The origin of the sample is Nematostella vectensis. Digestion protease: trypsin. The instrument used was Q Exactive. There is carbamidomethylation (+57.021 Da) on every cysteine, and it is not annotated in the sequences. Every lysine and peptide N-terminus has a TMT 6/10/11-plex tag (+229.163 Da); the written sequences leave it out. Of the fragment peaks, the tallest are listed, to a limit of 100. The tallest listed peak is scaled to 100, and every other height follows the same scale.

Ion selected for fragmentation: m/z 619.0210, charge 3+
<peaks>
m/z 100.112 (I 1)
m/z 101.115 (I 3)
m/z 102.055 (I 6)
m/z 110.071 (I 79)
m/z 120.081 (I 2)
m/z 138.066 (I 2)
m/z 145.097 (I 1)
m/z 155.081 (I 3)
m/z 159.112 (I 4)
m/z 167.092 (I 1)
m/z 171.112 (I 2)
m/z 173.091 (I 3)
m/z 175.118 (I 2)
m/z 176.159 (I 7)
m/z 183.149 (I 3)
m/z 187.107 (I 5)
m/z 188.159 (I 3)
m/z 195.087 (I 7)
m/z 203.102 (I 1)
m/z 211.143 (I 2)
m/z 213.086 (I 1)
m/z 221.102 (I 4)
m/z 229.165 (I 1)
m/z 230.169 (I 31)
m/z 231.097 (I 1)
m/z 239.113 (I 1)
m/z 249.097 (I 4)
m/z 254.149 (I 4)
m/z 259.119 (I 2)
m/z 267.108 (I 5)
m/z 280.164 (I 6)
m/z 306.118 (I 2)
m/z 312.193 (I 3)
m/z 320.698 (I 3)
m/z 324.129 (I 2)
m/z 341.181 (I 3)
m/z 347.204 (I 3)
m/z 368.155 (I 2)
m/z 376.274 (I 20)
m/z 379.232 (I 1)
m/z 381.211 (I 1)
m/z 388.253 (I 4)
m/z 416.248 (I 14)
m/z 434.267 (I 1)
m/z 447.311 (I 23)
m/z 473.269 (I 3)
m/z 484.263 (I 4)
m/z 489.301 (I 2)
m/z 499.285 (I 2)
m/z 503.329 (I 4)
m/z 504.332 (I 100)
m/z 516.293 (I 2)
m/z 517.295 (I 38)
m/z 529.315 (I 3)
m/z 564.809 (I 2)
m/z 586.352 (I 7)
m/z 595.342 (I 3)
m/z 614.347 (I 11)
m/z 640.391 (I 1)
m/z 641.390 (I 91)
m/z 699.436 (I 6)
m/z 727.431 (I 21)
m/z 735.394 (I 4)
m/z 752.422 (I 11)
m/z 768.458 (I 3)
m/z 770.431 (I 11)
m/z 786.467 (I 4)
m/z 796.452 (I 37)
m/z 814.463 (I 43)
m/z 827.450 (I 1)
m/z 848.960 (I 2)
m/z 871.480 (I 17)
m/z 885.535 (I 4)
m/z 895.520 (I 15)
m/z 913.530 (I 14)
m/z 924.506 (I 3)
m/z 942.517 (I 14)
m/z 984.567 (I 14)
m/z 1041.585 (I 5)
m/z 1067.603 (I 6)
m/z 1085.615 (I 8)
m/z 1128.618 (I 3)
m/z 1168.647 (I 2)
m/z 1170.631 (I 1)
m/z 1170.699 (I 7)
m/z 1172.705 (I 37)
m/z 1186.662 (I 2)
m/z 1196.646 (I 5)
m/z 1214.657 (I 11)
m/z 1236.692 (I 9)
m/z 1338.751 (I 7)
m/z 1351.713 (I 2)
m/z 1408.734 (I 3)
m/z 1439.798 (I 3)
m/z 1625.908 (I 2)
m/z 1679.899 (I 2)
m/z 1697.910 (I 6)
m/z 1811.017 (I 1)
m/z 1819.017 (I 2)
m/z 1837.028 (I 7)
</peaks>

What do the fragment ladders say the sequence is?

Taking the precursor at m/z 619.0210 with its charge of 3+, we get a neutral mass of 1854.041 Da.

y series, read from the C-terminus, beginning at water plus a proton (19.018):
y1 376.274: +357.256 = K(+229.16)
y2 447.311: +71.037 = A
y3 504.332: +57.021 = G
y4 641.390: +137.058 = H
y5 770.431: +129.041 = E
y6 871.480: +101.049 = T
y7 942.517: +71.037 = A
y8 1041.585: +99.068 = V
y9 1128.618: +87.033 = S
y11 1338.751: +210.133 = a mass that would fit L/I + P
y12 1439.798: +101.047 = T
Whole peptide (MH+) minus the last y ion: 415.25 = W with the terminal +229.16

b-ion series, N-terminus onward, starting at 1.007 (a proton):
b1 416.248: +415.241 = W with the terminal +229.16
b2 517.295: +101.047 = T
b3 614.347: +97.052 = P
b4 727.431: +113.084 = L/I
b5 814.463: +87.032 = S
b6 913.530: +99.067 = V
b7 984.567: +71.037 = A
b8 1085.615: +101.048 = T
b9 1214.657: +129.042 = E
b10 1351.713: +137.056 = H
b11 1408.734: +57.021 = G
Gap from the last b ion to MH+ - H2O: 428.30 = a mass that would fit A + K(+229.16)

The assignment is WTPISVATEHGAK, and calculation gives its mass as 1854.041 Da. The steps do not tell L from I, so the letters chosen there are not shown by the ladders.

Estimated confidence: 99%
Fragment annotation: imm. E at 102.055; imm. H at 110.071; internal AT-CO at 145.097; internal AT-H2O at 155.081; internal SV-CO at 159.112; internal HG-CO at 167.092; internal VA at 171.112; internal AT at 173.091; internal PI-CO at 183.149; internal SV at 187.107; internal HG at 195.087; internal TE-CO at 203.102; internal PI at 211.143; internal TE-H2O at 213.086; whole tag at 230.169; internal TE at 231.097; internal EH-CO at 239.113; internal EH-H2O at 249.097; internal EH at 267.108; internal EHG-H2O at 306.118; internal TPI at 312.193; internal EHG at 324.129; internal TEH at 368.155; y1+ at 376.274; a1+ at 388.253; b1+ at 416.248; y2+ at 447.311; a2+ at 489.301; b2-H2O+ at 499.285; y3+ at 504.332; b2+ at 517.295; y9++ at 564.809; a3+ at 586.352; b3+ at 614.347; y4+ at 641.390; a4+ at 699.436; b4+ at 727.431; y5-H2O+ at 752.422; y5+ at 770.431; a5+ at 786.467; b5-H2O+ at 796.452; b5+ at 814.463; y6+ at 871.480; a6+ at 885.535; b6-H2O+ at 895.520; b6+ at 913.530; y7-H2O+ at 924.506; y7+ at 942.517; b7+ at 984.567; y8+ at 1041.585; b8-H2O+ at 1067.603; b8+ at 1085.615; y9+ at 1128.618; a9+ at 1186.662; b9-H2O+ at 1196.646; b9+ at 1214.657; y11+ at 1338.751; b10+ at 1351.713; b11+ at 1408.734; y12+ at 1439.798